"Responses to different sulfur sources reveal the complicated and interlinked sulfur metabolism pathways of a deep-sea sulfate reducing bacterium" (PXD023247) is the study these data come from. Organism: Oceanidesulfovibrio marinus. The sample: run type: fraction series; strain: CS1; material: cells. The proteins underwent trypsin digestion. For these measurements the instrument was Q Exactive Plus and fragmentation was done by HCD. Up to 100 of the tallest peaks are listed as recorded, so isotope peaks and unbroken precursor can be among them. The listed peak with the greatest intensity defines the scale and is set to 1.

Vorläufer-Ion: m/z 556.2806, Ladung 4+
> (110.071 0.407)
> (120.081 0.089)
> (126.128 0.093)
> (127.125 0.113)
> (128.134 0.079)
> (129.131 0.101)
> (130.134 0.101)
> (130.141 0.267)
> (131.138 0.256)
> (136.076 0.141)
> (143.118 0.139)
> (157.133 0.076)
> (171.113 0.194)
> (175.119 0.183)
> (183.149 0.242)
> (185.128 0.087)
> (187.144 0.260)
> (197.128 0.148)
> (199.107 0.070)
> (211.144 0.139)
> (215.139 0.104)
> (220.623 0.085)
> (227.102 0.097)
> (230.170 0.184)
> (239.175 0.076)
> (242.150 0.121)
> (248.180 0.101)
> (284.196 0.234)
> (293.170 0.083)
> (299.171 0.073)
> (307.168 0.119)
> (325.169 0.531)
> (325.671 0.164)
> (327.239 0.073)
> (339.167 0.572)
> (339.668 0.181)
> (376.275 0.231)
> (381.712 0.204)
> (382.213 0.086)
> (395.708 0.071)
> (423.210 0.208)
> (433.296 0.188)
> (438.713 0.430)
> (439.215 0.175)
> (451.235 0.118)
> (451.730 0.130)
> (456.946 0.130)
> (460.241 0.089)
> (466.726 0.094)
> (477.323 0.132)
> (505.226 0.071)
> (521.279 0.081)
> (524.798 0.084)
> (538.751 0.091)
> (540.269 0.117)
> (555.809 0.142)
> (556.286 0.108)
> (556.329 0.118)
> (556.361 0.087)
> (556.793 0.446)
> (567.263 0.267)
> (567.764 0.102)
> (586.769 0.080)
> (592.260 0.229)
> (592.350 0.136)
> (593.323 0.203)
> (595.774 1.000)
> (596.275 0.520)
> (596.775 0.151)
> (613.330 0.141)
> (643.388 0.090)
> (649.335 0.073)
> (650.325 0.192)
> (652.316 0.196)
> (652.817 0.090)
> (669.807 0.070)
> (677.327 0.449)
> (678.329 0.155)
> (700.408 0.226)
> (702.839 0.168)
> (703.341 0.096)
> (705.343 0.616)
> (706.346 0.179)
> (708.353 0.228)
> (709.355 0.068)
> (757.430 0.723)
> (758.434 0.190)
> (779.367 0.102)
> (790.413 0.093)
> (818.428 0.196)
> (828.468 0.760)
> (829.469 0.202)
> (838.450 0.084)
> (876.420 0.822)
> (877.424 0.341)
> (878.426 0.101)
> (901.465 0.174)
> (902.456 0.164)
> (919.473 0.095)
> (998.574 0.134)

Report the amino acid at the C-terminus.
K = lysine.

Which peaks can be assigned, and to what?
immonium H	110.071
reporter ion	126.128
reporter ion	127.125
reporter ion	128.134
reporter ion	129.131
reporter ion	130.134
reporter ion	130.141
reporter ion	131.138
whole tag	230.170
y1	376.275
y5++	423.210
y2	433.296
y6++	466.726
b2	505.226
y8++	538.751
y9++	567.263
y9++ isotope	567.764
y10-H2O++	586.769
b3	592.260
y3	593.323
y10++	595.774
y10++ isotope	596.275
y10++ 2nd isotope	596.775
y11++	652.316
y11++ isotope	652.817
y12++	702.839
y12++ isotope	703.341
b4	705.343
b4 isotope	706.346
y4	708.353
y4 isotope	709.355
b5	818.428
b6-H2O	901.465
b6	919.473

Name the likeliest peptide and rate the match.
[TMT6plex]-C[Carbamidomethyl]DSLITLGGGSSHDC[Carbamidomethyl]GK[TMT6plex] (0.99)

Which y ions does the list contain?
y1, y2, y3, y4, y5, y6, y8, y9, y10, y11 and y12.